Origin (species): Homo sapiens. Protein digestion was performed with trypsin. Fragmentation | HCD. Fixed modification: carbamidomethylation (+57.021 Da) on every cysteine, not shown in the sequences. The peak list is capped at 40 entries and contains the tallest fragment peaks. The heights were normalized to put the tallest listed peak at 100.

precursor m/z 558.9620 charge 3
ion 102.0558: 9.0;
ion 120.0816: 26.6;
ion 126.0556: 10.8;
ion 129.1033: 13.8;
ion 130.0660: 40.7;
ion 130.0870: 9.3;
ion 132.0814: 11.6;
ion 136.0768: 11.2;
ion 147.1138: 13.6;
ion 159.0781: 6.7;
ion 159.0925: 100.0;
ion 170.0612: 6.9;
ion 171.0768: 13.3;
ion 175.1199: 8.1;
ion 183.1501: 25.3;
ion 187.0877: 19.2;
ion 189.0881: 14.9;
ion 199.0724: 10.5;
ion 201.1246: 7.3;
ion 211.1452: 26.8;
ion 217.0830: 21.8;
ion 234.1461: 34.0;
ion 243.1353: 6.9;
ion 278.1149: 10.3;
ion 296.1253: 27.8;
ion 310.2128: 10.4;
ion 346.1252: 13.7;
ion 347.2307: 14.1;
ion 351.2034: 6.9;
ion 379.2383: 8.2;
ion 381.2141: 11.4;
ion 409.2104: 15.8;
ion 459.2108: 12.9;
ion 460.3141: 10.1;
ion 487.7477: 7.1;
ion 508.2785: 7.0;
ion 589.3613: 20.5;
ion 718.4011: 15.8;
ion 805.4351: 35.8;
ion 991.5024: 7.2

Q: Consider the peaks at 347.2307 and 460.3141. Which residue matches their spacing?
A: Difference 113.0834, in line with leucine or isoleucine (L/I) (residue mass 113.0841).

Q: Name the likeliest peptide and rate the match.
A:
  ESPLVSAWSEELISK (very high, 99%)

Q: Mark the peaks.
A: 102.0558 [a1+] | 129.1033 [y1-H2O+] | 130.0870 [y1-NH3+] | 147.1138 [y1+] | 159.0781 [int(SA)] | 159.0925 [Imm-W] | 183.1501 [int(PL-CO)] | 189.0881 [a2+] | 199.0724 [b2-H2O+] | 201.1246 [int(IS)] | 211.1452 [int(PL)] | 217.0830 [b2+] | 234.1461 [y2+] | 243.1353 [int(EL)] | 296.1253 [b3-H2O+] | 310.2128 [int(PLV)] | 346.1252 [int(SEE)] | 347.2307 [y3+] | 409.2104 [b4-H2O+] | 459.2108 [int(SEEL)] | 460.3141 [y4+] | 487.7477 [y8-NH3++] | 508.2785 [b5-H2O+] | 589.3613 [y5+] | 718.4011 [y6+] | 805.4351 [y7+]

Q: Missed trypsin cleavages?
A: None.

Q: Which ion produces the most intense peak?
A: m/z: 159.0925 | Ion: Imm-W | Description: the immonium ion of tryptophan

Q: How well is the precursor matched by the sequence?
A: Theoretical m/z = 558.9577, thus error = +7.7 ppm.

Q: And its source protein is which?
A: GDH/6PGL endoplasmic bifunctional protein (H6PD, O95479), residues 552 to 566.